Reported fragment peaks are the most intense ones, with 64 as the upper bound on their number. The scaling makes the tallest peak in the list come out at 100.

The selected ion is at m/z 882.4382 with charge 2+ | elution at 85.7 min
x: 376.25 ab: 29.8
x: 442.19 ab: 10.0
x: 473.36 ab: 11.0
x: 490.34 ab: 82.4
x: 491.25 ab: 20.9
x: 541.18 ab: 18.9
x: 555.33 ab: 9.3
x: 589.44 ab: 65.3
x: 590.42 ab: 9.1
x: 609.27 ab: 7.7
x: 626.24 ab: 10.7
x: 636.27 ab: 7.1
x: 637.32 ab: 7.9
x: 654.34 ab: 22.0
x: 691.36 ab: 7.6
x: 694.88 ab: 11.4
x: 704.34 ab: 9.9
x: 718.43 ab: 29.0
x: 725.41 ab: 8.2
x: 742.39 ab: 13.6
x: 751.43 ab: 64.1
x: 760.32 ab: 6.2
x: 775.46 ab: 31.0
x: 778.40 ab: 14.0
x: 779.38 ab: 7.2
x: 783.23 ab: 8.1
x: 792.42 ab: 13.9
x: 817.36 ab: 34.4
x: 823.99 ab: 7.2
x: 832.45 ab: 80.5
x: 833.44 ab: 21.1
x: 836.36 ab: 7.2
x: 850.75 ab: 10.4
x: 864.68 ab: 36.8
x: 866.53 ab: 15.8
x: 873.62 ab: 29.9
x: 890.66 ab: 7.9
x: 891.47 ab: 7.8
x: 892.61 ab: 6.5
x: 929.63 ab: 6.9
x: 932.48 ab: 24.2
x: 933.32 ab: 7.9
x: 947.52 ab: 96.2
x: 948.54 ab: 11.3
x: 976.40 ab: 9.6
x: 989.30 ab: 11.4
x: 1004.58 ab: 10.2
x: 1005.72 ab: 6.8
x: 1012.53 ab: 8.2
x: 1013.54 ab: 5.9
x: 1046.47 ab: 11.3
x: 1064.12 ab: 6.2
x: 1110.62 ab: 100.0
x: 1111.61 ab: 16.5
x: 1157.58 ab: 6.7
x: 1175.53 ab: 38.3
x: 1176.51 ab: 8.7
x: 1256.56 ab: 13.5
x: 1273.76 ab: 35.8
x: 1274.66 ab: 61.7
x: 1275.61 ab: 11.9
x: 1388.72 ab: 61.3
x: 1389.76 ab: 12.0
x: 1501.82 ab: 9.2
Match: YVIDYYDGGEVNK[+229.1629]
Posterior probability: 99%
Mods: a TMT 6/10/11-plex tag on K13; Molecular formula: C78[13C]4H119N16[15N]O26; Theoretical neutral mass: 1762.8617 Da; Mass error: +0.1 ppm; Matched intensity: 79%; Stretches of unproven order: Y1-V2, N12-K13
Explained peaks: 376.25 is b_3 or y_1, 473.36 is y_2-NH3 or b_4-H2O, 490.34 is y_2, 491.25 is b_4, 589.44 is y_3, 590.42 is y_3 isotope, 636.27 is b_5-H2O, 654.34 is b_5, 694.88 is y_10++, 718.43 is y_4, 742.39 is y_11-H2O++, 751.43 is y_11++, 775.46 is y_5, 817.36 is b_6, 832.45 is y_6, 833.44 is y_6 isotope, 873.62 is precursor-H2O++, 929.63 is y_7-H2O, 932.48 is b_7, 933.32 is b_7 isotope, 947.52 is y_7, 948.54 is y_7 isotope, 1046.47 is b_9, 1110.62 is y_8, 1111.61 is y_8 isotope, 1157.58 is b_10-H2O, 1175.53 is b_10, 1176.51 is b_10 isotope, 1256.56 is b_11-H2O, 1273.76 is y_9, 1274.66 is b_11, 1275.61 is b_11 isotope, 1388.72 is y_10, 1389.76 is y_10 isotope, 1501.82 is y_11

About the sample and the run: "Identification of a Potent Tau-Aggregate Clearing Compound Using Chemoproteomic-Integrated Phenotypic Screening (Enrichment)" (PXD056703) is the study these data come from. Source organism: Homo sapiens. Sample conditions: strain: SH-SY5Y; material: cell lysate; extract: streptavidin enrichment of probe-labelled proteins. Proteins were subjected to digestion with trypsin. Recorded with CID fragmentation (instrument: Orbitrap Fusion Lumos). Low-resolution MS/MS; allow 0.5 m/z on fragment masses.